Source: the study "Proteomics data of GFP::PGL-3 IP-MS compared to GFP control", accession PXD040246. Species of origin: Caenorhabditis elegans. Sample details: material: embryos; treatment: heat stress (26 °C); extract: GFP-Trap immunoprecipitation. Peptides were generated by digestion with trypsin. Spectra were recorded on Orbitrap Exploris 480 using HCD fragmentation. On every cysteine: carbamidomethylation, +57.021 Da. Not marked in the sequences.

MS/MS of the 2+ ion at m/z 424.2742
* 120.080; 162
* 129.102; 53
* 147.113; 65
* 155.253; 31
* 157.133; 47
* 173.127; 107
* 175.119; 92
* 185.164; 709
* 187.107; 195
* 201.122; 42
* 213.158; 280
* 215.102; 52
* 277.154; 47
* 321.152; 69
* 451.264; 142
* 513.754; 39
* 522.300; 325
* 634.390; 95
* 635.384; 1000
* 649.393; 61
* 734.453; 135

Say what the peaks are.
635.384 = y5 | 185.164 = a2 | 522.300 = y4 | 213.158 = b2 | 451.264 = y3 | 734.453 = y6 | 175.119 = y1 | 321.152 = y2-NH3 | 277.154 = internal LY

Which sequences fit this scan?
LVLALYR - near certain, 99%

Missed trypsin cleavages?
None.

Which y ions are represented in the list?
y1, y3, y4, y5 and y6.

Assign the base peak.
m/z 635.384: y5, the last 5 residues (LALYR), charge 1+.